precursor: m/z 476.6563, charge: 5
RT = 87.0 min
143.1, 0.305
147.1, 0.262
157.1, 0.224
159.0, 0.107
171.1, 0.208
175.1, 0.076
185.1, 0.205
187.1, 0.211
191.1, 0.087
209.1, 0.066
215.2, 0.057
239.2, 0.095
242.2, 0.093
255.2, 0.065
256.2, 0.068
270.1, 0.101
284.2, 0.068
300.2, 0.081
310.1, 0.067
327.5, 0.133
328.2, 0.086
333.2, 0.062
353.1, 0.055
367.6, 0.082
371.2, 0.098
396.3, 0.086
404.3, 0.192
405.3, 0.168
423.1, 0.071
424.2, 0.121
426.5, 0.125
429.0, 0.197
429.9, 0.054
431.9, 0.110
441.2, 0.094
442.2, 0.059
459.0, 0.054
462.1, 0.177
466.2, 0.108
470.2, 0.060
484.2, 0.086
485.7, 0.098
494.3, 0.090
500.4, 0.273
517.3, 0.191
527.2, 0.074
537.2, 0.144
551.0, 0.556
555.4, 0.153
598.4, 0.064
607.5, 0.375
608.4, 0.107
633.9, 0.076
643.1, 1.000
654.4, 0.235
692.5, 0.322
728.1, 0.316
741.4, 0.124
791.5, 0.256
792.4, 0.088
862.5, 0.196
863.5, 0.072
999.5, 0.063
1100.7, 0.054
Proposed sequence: LTGPDAADALAVAITHAHHLASAR
Probability correct: 0.99
Modifications: none
Elemental formula: C103H167N33O32
Calculated mass: 2378.2455 Da
Error: -0.2 ppm
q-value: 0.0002
Source protein: Crossover junction endodeoxyribonuclease RuvC (ruvC, A0A7Y7QVU4)
Observed mass: 2378.245 Da
Stretches of unproven order: L1-T2, G3-D5, A7-D8, A9-L10, S22-A23
What each peak is: 643.1 y12 2+, 551.0 y10 2+, 607.5 y11 2+, 692.5 y13 2+, 728.1 y14 2+, 791.5 y7, 654.4 y6, 157.1 y1-H2O, 429.0 y12 3+, 862.5 y8, 404.3 y4, 517.3 y5, 462.1 y13 3+, 555.4 b6, 537.2 b6-H2O, 741.4 b8, 431.9 y8 2+, 466.2 b5-H2O, 485.7 y14 3+, 792.4 y7 isotope, 396.3 y7 2+, 484.2 b5, 633.9 y12-H2O 2+, 175.1 y1, 527.2 a6, 255.2 b3-NH3, 999.5 y9, 333.2 y3, 215.2 b2, 1100.7 y10

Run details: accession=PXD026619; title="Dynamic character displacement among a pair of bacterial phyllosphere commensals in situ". The study covers Rhizobium sp. Leaf68 and Sphingomonas sp. Leaf257. The proteins had been digested by trypsin. Acquisition: HCD on Orbitrap Fusion. MS2 resolution: low (0.5 m/z tolerance).